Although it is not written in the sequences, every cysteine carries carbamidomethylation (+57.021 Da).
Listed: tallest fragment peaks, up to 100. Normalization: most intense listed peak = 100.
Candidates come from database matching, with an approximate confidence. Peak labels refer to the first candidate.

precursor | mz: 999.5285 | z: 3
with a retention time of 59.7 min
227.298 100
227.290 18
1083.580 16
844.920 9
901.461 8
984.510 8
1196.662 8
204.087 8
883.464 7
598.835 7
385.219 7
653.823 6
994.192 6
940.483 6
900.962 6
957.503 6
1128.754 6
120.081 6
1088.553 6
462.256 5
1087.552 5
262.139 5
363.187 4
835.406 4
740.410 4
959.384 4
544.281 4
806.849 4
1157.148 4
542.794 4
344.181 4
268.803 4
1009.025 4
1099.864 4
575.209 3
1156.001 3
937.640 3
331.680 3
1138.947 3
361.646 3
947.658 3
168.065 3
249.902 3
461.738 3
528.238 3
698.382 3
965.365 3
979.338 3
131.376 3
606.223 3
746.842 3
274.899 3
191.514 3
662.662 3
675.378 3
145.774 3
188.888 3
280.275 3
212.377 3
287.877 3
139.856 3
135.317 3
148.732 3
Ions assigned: 120.08 [Imm-F]; 262.14 [y2]; 363.19 [y3]; 385.22 [b3]; 461.74 [b10-H2O++]; 462.26 [y4]; 544.28 [b11++]; 598.84 [y11++]; 675.38 [y13-NH3++]; 698.38 [y6]; 835.41 [b17-H2O++]; 883.46 [b9]; 900.96 [b18++]; 901.46 [b18++ iso1]; 940.48 [b10]; 957.50 [b19++]; 984.51 [y9]; 1083.58 [y10]; 1087.55 [b11]; 1088.55 [b11 iso1]; 1196.66 [y11]
Match: REVPVASGSGFIVSEDGLIVTNAHVVTN(+0.98)K
Confidence: 0.85
Molecular formula: C131H214N36O44 | Calculated monoisotopic mass: 2995.5615 Da | Precursor mass error: +0.7 ppm | Cleavages seen: 11 of 28 | Protein's organism: Homo sapiens | Observed mass: 2995.564 Da

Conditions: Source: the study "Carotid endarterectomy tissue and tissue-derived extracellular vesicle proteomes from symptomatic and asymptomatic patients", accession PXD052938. Sampled organism(s): Homo sapiens. The proteins underwent trypsin digestion. Fragmentation was carried out by HCD, with Orbitrap Exploris 480 as the instrument.